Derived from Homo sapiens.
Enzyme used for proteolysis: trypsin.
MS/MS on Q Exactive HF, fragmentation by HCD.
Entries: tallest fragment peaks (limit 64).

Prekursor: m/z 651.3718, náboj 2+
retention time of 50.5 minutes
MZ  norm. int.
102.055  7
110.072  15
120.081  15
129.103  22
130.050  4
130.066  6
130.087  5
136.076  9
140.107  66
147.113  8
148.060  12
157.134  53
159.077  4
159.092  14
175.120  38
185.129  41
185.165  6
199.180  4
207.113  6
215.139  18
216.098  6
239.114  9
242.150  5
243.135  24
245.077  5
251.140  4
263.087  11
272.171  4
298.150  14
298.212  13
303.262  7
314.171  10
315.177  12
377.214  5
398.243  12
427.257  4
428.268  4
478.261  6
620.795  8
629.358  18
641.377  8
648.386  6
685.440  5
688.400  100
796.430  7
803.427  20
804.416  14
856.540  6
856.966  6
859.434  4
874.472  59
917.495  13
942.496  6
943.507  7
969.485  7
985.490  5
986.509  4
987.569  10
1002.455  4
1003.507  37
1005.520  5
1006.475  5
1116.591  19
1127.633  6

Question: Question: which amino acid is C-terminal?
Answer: Arginine, i.e. R.

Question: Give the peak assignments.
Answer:
y1 +R: 175.120
y6: 648.386
y8 +PE: 874.472
y9 +L: 987.569
b2 +TG: 159.077
b3 +R: 315.177
b4 +L: 428.268
b8: 796.430
b9 +F: 943.507
b11 +LA: 1127.633
b3-NH3: 298.150
Imm-E: 102.055
Imm-F: 120.081

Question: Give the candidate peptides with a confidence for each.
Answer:
1. TGRLPEAAFLAR [almost certain]

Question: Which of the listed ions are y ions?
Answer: y1, y6, y8 and y9.

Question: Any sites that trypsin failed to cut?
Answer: 1 altogether: after R3.

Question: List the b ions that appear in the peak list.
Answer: b2, b3, b4, b8, b9 and b11.

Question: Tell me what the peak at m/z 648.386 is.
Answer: m/z: 648.386 | Ion: y6 | Description: the last 6 residues (AAFLAR), charge 1+